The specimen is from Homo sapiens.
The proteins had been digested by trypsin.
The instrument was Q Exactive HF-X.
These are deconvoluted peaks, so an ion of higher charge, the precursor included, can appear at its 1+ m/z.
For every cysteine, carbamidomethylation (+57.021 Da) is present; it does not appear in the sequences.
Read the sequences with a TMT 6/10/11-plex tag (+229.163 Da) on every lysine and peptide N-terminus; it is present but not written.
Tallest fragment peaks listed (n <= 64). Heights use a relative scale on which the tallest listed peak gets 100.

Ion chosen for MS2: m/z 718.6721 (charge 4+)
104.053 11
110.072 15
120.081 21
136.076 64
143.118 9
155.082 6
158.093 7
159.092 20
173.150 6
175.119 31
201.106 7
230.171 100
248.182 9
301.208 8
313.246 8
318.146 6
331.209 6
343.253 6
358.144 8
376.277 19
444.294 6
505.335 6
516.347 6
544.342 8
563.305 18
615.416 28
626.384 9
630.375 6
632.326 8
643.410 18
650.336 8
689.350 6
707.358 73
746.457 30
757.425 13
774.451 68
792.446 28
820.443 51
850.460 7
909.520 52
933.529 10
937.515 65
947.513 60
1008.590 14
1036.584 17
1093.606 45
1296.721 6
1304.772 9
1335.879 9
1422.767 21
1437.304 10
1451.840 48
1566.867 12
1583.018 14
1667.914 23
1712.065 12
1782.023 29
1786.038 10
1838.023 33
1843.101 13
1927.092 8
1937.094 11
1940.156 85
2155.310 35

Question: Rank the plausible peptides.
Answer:
1. AFDSGIIPMEFVNKMKK (prob. 0.99)

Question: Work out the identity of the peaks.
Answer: intact tag at 230.171, b(5)+ at 707.358, b(6)+ at 820.443, a(6)+ at 792.446, F immonium at 120.081, y(1)+ at 376.277, b(3)+ at 563.305, M immonium at 104.053, b(7)+ at 933.529, y(5)+ at 1335.879, b(4)-H2O+ at 632.326, b(4)+ at 650.336, b(1)+ at 301.208, b(5)-H2O+ at 689.350

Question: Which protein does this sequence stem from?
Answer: ATP-citrate synthase (ACLY, P53396), residues 949 to 965.

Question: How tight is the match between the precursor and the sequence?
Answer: Expected m/z 718.6716; deviation +0.7 ppm.

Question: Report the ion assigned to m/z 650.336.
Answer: Identity of m/z 650.336: b(4)+ - the first 4 residues (AFDS), charge 1+.